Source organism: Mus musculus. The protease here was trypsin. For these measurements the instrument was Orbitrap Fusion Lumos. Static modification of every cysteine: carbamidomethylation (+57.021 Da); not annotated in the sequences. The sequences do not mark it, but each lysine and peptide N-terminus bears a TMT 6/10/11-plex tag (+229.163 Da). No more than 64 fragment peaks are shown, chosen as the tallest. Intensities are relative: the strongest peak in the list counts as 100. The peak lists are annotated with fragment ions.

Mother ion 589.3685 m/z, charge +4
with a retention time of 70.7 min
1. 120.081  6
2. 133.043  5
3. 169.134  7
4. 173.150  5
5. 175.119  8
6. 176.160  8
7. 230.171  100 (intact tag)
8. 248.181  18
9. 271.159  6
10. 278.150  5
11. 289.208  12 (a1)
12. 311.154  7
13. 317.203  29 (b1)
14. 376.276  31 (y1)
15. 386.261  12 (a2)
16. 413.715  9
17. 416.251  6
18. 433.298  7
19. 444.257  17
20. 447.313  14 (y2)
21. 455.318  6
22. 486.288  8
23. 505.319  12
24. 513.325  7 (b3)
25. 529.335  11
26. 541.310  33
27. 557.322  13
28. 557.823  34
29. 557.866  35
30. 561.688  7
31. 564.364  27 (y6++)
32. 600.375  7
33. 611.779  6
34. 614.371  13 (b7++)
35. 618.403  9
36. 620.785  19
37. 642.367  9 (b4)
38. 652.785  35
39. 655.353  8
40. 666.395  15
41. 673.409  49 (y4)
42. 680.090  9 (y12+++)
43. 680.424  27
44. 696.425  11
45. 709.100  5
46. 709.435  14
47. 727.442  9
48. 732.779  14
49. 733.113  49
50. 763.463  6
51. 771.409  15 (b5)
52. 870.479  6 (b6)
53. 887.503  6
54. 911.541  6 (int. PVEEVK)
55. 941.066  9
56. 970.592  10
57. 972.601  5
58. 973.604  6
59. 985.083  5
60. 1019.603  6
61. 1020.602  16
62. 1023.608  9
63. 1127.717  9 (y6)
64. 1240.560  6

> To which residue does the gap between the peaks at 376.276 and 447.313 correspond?
The gap equals 71.037 and corresponds to alanine (A), which has a residue mass of 71.037.

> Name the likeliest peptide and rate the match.
1. SPVEEVKPKPEAK	very high